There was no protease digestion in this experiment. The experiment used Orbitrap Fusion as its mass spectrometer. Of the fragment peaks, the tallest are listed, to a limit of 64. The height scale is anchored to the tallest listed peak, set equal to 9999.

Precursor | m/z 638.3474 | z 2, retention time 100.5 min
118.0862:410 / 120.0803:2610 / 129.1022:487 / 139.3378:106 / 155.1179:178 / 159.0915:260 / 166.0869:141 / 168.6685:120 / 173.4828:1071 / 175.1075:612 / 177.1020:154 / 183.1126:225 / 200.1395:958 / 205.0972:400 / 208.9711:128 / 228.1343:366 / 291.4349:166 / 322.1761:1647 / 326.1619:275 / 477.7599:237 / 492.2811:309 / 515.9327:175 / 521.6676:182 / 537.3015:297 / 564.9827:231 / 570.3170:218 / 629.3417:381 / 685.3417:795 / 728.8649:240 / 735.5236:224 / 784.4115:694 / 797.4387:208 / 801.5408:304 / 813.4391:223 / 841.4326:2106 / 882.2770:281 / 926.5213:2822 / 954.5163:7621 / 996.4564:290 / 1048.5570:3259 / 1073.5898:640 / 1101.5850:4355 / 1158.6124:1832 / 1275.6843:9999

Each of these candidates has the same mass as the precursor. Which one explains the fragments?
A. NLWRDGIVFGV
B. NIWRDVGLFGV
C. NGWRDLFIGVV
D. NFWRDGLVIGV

It is B, NIWRDVGLFGV. Matched ions (b and y): 11 for A, 14 for B, 2 for C and 4 for D.

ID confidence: 99%
What each peak is: 118.09 = y1; 175.11 = y2; 322.18 = y3; 492.28 = y5; 1048.56 = y9; 228.13 = b2; 570.32 = b4; 685.34 = b5; 784.41 = b6; 841.43 = b7; 954.52 = b8; 477.76 = b8^2; 1101.59 = b9; 1158.61 = b10; 200.14 = a2; 813.44 = a7; 926.52 = a8; 1073.59 = a9; 629.34 = p-H2O^2; 1275.68 = p; 177.10 = internal-FG-CO; 205.10 = internal-FG; 120.08 = immonium F; 159.09 = immonium W